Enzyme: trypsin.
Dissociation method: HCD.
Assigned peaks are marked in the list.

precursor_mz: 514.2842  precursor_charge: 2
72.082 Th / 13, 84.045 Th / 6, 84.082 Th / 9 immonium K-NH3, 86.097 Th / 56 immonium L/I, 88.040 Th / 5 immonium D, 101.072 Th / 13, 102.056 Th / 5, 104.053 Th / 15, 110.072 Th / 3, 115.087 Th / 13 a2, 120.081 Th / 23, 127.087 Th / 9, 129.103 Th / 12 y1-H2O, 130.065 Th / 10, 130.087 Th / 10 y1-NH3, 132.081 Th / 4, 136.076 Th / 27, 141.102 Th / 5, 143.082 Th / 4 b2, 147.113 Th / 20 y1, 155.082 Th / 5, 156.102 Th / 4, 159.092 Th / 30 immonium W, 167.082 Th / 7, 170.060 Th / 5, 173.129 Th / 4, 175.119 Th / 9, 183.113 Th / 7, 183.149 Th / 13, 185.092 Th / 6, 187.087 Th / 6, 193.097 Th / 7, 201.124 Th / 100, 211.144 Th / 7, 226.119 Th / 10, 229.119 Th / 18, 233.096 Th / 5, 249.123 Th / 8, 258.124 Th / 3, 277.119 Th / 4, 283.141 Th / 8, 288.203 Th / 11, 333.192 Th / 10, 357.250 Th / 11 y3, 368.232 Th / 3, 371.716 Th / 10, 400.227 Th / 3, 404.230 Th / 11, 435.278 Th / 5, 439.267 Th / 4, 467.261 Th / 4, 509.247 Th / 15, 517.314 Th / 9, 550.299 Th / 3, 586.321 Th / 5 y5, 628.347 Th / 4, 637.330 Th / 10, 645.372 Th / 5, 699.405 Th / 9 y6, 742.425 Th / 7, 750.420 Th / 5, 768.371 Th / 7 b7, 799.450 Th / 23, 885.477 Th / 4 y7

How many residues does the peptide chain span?
Residues: 9.

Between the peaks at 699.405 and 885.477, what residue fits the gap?
Measured gap 186.072 versus residue mass 186.079: a match to tryptophan (W).

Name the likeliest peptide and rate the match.
AAWLNDPLK (confidence 95%)
Probable second peptide in the scan: DLGPQIAWK/2 at m/z 514.28, with b2 229.119, y2 333.192, y3 404.230, y4 517.314, y5 645.372, y6 742.425, y7 799.450